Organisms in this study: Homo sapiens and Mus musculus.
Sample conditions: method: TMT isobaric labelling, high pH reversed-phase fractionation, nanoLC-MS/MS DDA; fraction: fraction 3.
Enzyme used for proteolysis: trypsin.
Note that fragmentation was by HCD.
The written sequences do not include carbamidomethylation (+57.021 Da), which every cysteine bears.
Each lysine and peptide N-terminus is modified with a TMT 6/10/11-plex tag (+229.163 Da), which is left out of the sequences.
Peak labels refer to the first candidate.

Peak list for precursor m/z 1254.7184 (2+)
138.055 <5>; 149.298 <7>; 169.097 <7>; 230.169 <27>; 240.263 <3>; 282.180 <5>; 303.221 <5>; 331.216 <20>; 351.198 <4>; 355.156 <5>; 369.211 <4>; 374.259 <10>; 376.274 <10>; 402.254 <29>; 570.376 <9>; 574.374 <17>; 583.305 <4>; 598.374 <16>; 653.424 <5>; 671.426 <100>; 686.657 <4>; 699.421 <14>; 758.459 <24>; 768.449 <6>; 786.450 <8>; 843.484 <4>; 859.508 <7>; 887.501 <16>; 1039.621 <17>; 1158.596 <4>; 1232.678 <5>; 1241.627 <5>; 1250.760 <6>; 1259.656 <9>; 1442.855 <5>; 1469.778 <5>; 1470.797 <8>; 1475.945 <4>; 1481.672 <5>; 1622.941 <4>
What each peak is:
- 376.274: y1
- 574.374: y3
- 671.426: y4
- 758.459: y5
- 1039.621: y8
- 331.216: b1
- 402.254: b2
- 598.374: b4
- 699.421: b5
- 786.450: b6
- 887.501: b7
- 1259.656: b11
- 768.449: b6-H2O
- 303.221: a1
- 374.259: a2
- 570.376: a4
- 859.508: a7
- 169.097: int AP
- 282.180: int IPA
- 369.211: int APVT
- 583.305: int PVTSTP
- 230.169: cleaved tag
What it could be:
  TAPVTSTPSSTPIPALSPPTK | 99%
Modified residues: only the fixed ones
Formula: C107[13C]8H192N24[15N]2O35
Explained intensity: 81%
Bond coverage: 12 of 20
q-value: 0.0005
Source protein: Pogo transposable element with ZNF domain (Pogz, Q8BZH4)
Protein positions: 426-446
Protein's organism: Mus musculus